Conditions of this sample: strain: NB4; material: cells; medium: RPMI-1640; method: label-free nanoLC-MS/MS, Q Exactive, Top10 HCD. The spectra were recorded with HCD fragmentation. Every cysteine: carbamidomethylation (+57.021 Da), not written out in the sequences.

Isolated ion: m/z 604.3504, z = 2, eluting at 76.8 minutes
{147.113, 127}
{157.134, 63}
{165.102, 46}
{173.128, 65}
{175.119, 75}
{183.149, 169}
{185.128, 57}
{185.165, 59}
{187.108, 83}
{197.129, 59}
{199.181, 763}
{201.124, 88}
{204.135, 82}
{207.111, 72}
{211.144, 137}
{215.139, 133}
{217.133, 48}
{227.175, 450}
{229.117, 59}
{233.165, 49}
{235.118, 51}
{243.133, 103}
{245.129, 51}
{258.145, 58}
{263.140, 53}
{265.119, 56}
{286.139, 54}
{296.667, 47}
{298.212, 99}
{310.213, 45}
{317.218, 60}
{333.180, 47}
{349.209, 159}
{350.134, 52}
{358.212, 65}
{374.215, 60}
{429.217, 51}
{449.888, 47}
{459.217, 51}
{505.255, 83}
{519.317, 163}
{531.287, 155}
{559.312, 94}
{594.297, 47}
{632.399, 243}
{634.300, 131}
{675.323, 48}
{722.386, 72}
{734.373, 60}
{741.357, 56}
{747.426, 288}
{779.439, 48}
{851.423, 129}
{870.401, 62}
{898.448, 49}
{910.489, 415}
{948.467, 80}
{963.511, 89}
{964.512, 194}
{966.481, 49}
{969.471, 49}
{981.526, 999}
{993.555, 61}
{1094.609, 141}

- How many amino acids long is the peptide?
  It has 11 residues.

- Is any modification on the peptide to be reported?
  No, nothing to report.

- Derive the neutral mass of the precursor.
  Applying (m/z − 1.00728) × 2 yields 1206.686 Da.

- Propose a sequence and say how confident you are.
  - LLAYDLGLTTK	secure, 99%

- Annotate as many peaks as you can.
  y1 = 147.113, LA-CO internal = 157.134, LA internal = 185.128, LT-H2O internal = 197.129, a2 = 199.181, DL-CO internal = 201.124, LT internal = 215.139, b2 = 227.175, DL internal = 229.117, DLG internal = 286.139, b3 = 298.212, y3 = 349.209, AYD internal = 350.134, y7++ = 374.215, y5 = 519.317, y6 = 632.399, y7 = 747.426, y8 = 910.489, y9-H2O = 963.511, y9 = 981.526, y10 = 1094.609

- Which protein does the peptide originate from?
  Myeloid cell nuclear differentiation antigen (MNDA, P41218), residues 28 to 38.